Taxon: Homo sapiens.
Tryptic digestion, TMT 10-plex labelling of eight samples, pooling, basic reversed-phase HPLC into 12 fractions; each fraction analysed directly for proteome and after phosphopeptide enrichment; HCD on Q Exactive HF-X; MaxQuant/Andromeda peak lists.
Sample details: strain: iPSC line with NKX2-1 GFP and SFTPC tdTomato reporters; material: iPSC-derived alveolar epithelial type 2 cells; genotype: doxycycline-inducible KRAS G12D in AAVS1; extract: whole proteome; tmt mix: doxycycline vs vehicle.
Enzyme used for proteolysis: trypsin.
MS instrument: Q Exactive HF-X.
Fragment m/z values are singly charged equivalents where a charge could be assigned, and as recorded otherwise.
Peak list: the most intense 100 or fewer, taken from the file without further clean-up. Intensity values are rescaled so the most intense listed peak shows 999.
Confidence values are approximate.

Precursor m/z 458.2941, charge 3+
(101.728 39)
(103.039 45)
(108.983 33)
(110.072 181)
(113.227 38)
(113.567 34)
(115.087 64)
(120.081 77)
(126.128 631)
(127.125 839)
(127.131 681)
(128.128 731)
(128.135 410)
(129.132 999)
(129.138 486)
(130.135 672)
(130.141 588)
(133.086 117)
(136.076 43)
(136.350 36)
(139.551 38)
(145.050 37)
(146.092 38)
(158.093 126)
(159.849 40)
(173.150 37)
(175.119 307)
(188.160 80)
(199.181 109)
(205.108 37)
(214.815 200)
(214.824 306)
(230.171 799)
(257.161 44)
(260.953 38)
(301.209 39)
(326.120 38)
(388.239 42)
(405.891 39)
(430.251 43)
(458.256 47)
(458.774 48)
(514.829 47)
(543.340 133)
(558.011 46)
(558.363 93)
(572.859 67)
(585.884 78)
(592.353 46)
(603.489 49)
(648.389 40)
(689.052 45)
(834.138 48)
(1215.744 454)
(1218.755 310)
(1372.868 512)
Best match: [TMT6plex]-AEIK[TMT6plex]QGIR, probability 0.90
Chemical formula: C55[13C]8H111N15[15N]2O16
Error: +0.1 ppm
Share of listed intensity explained: 72%
Bonds covered: 5 of 7
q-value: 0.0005
Protein match: Syntenin-1 (SDCBP, O00560)
Species: Homo sapiens
Neutral mass: 1371.860 Da
Stretches of unproven order: K4-Q5, G6-I7
Peak assignments:
126.128 reporter
127.125 reporter
127.131 reporter
128.128 reporter
128.135 reporter
129.132 reporter
129.138 reporter
130.135 reporter
130.141 reporter
158.093 y1-NH3
175.119 y1
230.171 intact tag
301.209 b1
430.251 b2
514.829 b5++
543.340 b3
1372.868 precursor